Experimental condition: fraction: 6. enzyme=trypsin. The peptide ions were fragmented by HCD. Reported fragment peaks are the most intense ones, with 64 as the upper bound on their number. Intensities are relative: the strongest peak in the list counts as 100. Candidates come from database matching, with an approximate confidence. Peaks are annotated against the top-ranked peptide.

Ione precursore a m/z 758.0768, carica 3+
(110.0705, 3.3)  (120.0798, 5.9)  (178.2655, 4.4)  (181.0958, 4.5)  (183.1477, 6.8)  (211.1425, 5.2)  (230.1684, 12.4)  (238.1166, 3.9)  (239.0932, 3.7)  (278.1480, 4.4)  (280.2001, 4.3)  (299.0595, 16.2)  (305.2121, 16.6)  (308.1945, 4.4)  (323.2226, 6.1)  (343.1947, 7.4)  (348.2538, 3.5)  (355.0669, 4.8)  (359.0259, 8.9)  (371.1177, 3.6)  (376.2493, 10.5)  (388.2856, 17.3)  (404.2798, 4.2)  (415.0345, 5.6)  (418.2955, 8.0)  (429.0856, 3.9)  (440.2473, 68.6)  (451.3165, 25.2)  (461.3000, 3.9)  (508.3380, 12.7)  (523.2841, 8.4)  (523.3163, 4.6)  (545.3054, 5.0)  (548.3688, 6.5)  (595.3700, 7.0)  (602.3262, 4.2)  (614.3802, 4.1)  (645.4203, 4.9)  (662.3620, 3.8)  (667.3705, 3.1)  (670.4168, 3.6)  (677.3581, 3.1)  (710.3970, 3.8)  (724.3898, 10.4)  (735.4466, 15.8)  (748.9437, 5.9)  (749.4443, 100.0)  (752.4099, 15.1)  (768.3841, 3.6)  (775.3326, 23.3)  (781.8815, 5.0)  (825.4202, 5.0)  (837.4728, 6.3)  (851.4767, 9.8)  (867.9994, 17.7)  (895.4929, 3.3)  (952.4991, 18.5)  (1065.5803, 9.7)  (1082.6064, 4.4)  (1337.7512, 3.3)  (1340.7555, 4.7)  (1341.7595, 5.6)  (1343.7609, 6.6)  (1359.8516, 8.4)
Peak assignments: [(343.19, "y4"), (440.25, "y5 +P"), (775.33, "y8 +PGT(ph)"), (376.25, "b1 +(tmtpro)-A"), (523.32, "b2 +F"), (667.37, "b4 +GS"), (724.39, "b5 +G"), (837.47, "b6 +I"), (952.50, "b7 +D"), (1065.58, "b8 +I"), (749.44, "b9++ +K(tmtpro)"), (523.28, "y6-H3PO4"), (677.36, "y8-H3PO4"), (868.00, "b12-H3PO4++"), (348.25, "a1"), (183.15, "int(PI-CO)"), (211.14, "int(PI)"), (308.19, "int(PPI)"), (120.08, "immonium F"), (305.21, "tag ion")]
Best hit: (tmtpro)-AFGSGIDIK(tmtpro)PGT(ph)PPIGG - 99%
Molecular formula: C88[13C]14H165N20[15N]4O31P
Calculated monoisotopic mass: 2271.2161 Da
Error: -3.3 ppm
Matched intensity: 53%
Backbone bonds with an ion: 10 of 16
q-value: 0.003